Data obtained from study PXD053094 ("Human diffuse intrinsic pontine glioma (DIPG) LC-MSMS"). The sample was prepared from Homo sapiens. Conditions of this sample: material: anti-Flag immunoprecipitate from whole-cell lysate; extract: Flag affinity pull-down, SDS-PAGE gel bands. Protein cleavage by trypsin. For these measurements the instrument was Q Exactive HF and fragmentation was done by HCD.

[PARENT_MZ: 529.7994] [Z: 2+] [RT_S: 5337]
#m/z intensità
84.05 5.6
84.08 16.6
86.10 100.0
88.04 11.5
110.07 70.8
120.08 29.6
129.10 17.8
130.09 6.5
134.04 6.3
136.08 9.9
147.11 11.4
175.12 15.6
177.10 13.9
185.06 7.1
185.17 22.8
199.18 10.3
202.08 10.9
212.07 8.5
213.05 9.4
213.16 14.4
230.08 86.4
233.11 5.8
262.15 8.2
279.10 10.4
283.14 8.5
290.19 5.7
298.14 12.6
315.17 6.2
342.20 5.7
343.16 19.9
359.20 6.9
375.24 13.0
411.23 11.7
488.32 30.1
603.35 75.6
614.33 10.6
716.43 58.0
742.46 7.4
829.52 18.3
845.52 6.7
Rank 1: LDNIDLSLR, 98%
Modified residues: none; Theoretical neutral mass: 1057.5768 Da; Precursor error: +7.1 ppm; Intensity explained: 42%; Backbone bonds with an ion: 5 of 8; Residues the ladder does not order: L1-N3, S7-L8
Peak labels: imm(L/I) 86.10; imm(D) 88.04; y1 175.12; a3 315.17; internal-IDL 342.20; b3 343.16; y3 375.24; y4 488.32; y5 603.35; y6 716.43